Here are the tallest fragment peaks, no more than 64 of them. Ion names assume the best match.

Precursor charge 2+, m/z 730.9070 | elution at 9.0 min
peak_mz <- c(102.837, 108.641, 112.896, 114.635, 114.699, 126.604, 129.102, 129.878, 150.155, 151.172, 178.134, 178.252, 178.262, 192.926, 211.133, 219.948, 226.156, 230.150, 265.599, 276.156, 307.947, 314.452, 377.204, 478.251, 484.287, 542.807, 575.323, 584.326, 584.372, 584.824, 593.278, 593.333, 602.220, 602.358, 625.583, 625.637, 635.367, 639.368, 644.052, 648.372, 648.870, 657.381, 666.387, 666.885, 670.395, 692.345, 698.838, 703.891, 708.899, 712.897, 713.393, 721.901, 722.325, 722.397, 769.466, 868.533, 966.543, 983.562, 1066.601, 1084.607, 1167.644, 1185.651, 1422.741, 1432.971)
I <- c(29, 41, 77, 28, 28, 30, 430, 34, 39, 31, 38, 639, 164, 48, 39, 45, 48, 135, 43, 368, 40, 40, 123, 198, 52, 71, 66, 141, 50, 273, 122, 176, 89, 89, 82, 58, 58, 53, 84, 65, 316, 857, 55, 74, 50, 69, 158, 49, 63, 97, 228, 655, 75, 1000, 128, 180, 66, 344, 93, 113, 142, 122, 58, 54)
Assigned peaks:
276.156 → y(2) +KE
377.204 → y(3) +T
478.251 → y(4) +T
593.278 → y(5) +D
692.345 → y(6) +V
602.358 → y(10)^2
666.885 → y(11)^2 +E
670.395 → b(5)
769.466 → b(6) +V
868.533 → b(7) +V
983.562 → b(8) +D
1084.607 → b(9) +T
542.807 → b(9)^2
1185.651 → b(10) +T
593.333 → b(10)^2
657.381 → b(11)^2 +K
966.543 → b(8)-NH3
1066.601 → b(9)-H2O
1167.644 → b(10)-H2O
584.326 → b(10)-H2O^2
584.824 → b(10)-NH3^2
648.372 → b(11)-H2O^2
648.870 → b(11)-NH3^2
721.901 → prec-H2O^2
722.397 → prec-NH3^2
230.150 → internal TK
Assignment: QERKKVVDTTKE
Assignment confidence: near certain, 99%
Mods: none; Precursor error: -0.0 ppm; Matched intensity: 64%; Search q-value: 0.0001; Source protein: Treacle protein (TCOF1, Q13428); Residues: 1325-1336; Order not shown by the fragments: R3-K5

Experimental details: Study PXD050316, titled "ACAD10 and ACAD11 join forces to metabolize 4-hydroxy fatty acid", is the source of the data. This sample is of Homo sapiens origin. Conditions of this sample: material: cell lysate affinity pull-down; extract: anti-HA pull-down. Protein digestion was performed with Glu-C. Which instrument and fragmentation? Orbitrap Fusion Lumos and HCD.